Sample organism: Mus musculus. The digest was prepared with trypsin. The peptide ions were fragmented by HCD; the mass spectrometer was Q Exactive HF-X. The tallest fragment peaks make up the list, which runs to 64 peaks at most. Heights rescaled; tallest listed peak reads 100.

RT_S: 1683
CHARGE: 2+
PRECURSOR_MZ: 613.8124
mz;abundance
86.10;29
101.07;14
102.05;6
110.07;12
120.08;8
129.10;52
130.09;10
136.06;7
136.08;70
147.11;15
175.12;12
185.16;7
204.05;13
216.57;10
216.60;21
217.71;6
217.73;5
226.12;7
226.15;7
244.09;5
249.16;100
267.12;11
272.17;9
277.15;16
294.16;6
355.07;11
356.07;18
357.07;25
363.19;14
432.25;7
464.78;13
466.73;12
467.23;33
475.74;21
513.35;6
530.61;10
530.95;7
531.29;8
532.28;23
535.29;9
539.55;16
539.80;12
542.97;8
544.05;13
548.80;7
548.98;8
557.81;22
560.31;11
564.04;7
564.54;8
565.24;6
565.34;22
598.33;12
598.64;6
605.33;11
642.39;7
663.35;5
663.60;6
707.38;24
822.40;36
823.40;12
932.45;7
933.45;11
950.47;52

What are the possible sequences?
YIQDFQREK (99%)

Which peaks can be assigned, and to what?
86.10 is immonium L/I | 101.07 is immonium Q | 102.05 is immonium E | 120.08 is immonium F | 129.10 is y1-H2O | 130.09 is y1-NH3 | 136.08 is immonium Y | 147.11 is y1 | 244.09 is int(QD) | 249.16 is a2 | 277.15 is b2 | 432.25 is y3 | 466.73 is y7-H2O++ | 475.74 is y7++ | 532.28 is y8++ | 560.31 is y4 | 707.38 is y5 | 822.40 is y6 | 932.45 is y7-H2O | 950.47 is y7

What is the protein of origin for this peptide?
Nucleolar transcription factor 1 (Ubtf, P25976), residues 161 to 169.

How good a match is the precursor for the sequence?
The deviation from the calculated m/z of 613.8118 is +0.9 ppm.

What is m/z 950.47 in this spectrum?
The annotation at m/z 950.47 is y7, which stands for the last 7 residues (QDFQREK), charge 1+.

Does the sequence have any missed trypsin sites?
The count is 1, after R7.